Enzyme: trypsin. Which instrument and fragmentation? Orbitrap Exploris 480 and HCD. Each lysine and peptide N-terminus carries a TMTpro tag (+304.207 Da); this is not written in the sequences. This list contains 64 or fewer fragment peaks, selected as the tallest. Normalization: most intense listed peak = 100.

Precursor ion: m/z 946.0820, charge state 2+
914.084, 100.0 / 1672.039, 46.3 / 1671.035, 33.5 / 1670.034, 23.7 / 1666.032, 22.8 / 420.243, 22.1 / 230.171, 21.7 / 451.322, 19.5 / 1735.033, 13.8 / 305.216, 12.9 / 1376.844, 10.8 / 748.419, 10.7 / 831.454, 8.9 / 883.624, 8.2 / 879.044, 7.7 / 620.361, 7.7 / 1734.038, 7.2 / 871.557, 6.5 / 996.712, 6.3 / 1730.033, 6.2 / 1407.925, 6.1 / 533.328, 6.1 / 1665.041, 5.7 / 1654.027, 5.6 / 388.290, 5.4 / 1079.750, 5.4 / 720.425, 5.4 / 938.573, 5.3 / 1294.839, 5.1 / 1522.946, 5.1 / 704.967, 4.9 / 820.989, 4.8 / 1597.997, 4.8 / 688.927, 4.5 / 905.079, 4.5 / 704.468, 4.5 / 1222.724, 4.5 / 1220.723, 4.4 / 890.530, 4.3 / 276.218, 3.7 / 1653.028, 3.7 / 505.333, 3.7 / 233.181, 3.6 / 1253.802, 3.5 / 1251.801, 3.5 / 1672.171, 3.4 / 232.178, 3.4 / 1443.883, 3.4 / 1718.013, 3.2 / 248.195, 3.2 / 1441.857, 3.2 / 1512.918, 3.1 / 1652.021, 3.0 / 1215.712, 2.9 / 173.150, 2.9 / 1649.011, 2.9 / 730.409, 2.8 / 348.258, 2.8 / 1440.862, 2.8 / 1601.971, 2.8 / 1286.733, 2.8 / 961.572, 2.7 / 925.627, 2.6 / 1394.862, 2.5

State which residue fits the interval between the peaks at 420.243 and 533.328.
The spacing comes out at 113.085. That corresponds to leucine or isoleucine (L/I), residue mass 113.084.

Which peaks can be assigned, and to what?
y1 +K 451.322
y2 +K 883.624
y3 +L 996.712
b1 +D 420.243
b2 +L 533.328
b3 +S 620.361
b4 +Q 748.419
y4-CH4SO 1079.750
y6-CH4SO 1294.839
y7-CH4SO 1407.925
b4-H2O 730.409
b5-CH4SO 831.454
b7-CH4SO 1376.844
a2 505.333
a4 720.425
parent-CH4SO(2+) 914.084
whole tag 305.216

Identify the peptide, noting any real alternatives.
DLSQM[+15.9949]LKK [99%]

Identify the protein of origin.
Syntaxin-binding protein 1 (Stxbp1, O08599), residues 326 to 333.

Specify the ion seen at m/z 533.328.
The m/z 533.328 peak is b2, meaning the first 2 residues (DL), charge 1+.

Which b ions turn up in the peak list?
b1, b2, b3 and b4.